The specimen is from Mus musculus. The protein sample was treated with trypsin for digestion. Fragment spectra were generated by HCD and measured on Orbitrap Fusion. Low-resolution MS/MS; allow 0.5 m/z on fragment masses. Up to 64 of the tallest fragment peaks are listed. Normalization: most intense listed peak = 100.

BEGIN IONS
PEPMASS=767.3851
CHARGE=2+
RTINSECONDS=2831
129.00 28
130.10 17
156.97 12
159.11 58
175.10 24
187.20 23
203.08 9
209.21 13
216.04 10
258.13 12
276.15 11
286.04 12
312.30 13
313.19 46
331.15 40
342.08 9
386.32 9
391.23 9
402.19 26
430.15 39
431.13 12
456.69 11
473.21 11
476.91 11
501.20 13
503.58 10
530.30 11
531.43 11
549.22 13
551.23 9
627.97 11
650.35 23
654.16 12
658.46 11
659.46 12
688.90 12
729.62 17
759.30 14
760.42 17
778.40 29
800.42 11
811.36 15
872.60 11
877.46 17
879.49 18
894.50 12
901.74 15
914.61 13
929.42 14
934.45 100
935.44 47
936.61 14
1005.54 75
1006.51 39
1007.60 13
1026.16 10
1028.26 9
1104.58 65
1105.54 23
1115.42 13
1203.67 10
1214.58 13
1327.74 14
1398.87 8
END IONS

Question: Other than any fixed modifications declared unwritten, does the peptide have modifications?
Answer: No, there is none to report.

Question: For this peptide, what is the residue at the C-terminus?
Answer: R, that is, arginine.

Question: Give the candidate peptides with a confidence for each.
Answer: GSWVVAGVQTSGETR
Confidence in the match: high

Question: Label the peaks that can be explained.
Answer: y1 175.10, y2 276.15, y5 549.22, y6 650.35, y7 778.40, y8 877.46, y9 934.45, y10 1005.54, y11 1104.58, y12 1203.67, b3 331.15, b4 430.15, y2-H2O 258.13, y7-H2O 760.42, b3-H2O 313.19, a4 402.19, a5 501.20, immonium W 159.11, b4 isotope 431.13, y9 isotope 935.44, y10 isotope 1006.51, y11 isotope 1105.54

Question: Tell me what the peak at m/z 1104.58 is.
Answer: Identity of m/z 1104.58: y11 - the last 11 residues (VAGVQTSGETR), charge 1+.